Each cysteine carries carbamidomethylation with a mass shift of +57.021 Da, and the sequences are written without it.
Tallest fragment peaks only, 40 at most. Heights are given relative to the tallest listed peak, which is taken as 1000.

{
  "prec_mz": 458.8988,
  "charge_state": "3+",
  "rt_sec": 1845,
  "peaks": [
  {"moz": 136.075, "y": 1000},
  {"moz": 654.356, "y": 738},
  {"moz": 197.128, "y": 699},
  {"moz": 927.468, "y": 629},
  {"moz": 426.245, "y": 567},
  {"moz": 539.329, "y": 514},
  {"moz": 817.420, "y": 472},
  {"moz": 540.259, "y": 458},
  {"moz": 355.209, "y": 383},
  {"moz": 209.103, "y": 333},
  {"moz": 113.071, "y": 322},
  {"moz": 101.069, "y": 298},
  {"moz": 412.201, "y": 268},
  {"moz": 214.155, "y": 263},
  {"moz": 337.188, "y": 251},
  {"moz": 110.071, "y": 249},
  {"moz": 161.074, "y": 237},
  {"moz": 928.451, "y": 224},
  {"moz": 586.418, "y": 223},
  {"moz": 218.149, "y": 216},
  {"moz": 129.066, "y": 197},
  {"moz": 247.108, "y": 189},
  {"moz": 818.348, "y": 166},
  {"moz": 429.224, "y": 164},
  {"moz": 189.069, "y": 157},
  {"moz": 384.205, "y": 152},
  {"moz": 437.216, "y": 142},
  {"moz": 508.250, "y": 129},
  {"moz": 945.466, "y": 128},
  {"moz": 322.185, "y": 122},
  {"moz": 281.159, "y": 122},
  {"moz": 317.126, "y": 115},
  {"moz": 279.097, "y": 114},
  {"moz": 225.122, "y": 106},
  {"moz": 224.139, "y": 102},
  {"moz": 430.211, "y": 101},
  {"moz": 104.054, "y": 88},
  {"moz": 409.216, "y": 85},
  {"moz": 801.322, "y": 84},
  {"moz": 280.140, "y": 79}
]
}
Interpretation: QIGMQYDLAHAK, secure, 99%
PTMs: none | Share of listed intensity explained: 77% | Cleavages seen: 7 of 11 | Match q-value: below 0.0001 | Taxon: Sordaria macrospora
Peak assignments:
- y2, 218.15
- y3, 355.21
- y4, 426.25
- y5, 539.33
- y6, 654.36
- y7, 817.42
- y7++, 409.22
- b4, 430.21
- y8-H2O, 927.47
- y8-NH3, 928.45
- b2-H2O, 224.14
- b2-NH3, 225.12
- b3-H2O, 281.16
- b4-H2O, 412.20
- b5-H2O, 540.26
- b7-H2O, 818.35
- a1, 101.07
- a2, 214.16
- internal GM-CO, 161.07
- internal GM, 189.07
- internal AH, 209.10
- internal YD, 279.10
- internal AHA, 280.14
- internal GMQ, 317.13
- internal LAH, 322.19
- internal DLAH, 437.22
- immonium M, 104.05
- immonium H, 110.07
- immonium Y, 136.08

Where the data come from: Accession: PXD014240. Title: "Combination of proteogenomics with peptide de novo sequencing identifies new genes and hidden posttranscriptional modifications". Biological source: Sordaria macrospora. Conditions of this sample: strain: R19027 (wild type); genotype: wild type; genome: PRJNA391581; material: mycelium; time: 7 days; medium: BMM liquid medium; method: trypsin digestion, pH 8. Digested with trypsin.